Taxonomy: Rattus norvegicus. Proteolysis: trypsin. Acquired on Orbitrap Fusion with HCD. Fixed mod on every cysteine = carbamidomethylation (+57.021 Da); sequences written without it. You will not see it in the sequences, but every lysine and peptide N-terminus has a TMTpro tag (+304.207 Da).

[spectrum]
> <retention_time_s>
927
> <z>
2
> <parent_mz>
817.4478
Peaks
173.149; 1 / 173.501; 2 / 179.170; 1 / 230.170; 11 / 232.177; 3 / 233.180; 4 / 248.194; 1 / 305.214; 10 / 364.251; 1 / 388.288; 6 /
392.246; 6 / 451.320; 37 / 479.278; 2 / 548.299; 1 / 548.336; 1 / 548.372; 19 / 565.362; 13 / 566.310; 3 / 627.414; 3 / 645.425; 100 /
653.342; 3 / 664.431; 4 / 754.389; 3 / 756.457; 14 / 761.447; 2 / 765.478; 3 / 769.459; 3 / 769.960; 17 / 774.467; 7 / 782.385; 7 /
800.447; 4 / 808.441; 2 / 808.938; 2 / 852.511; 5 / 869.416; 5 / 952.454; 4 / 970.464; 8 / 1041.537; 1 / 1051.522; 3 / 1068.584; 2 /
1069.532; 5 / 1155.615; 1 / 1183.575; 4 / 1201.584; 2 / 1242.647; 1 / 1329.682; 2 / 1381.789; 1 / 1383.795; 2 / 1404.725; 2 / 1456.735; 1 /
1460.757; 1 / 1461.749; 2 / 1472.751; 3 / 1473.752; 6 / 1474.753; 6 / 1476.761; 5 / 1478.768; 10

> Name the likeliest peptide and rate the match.
SSSSESTVNK, very strong, 99%

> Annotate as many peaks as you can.
m/z 451.320: y(1)
m/z 565.362: y(2)
m/z 305.214: intact tag
m/z 970.464: b(7)
m/z 782.385: b(5)
m/z 392.246: b(1)
m/z 1069.532: b(8)
m/z 869.416: b(6)
m/z 852.511: y(5)
m/z 664.431: y(3)
m/z 1183.575: b(9)
m/z 952.454: b(7)-18
m/z 765.478: y(4)
m/z 653.342: b(4)
m/z 566.310: b(3)
m/z 1051.522: b(8)-18
m/z 754.389: a(5)
m/z 808.938: precursor-17^2+
m/z 479.278: b(2)
m/z 808.441: precursor-18^2+
m/z 1068.584: y(7)
m/z 548.336: y(2)-17
m/z 1242.647: y(9)
m/z 364.251: a(1)
m/z 1041.537: a(8)
m/z 1155.615: y(8)
m/z 548.299: b(3)-18

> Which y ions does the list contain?
y1, y2, y3, y4, y5, y7, y8 and y9.

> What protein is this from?
Sortilin-related VPS10 domain containing receptor 2 (Sorcs2, D3ZW09), residues 720 to 729.

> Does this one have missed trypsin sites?
None.

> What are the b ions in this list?
b1, b2, b3, b4, b5, b6, b7, b8 and b9.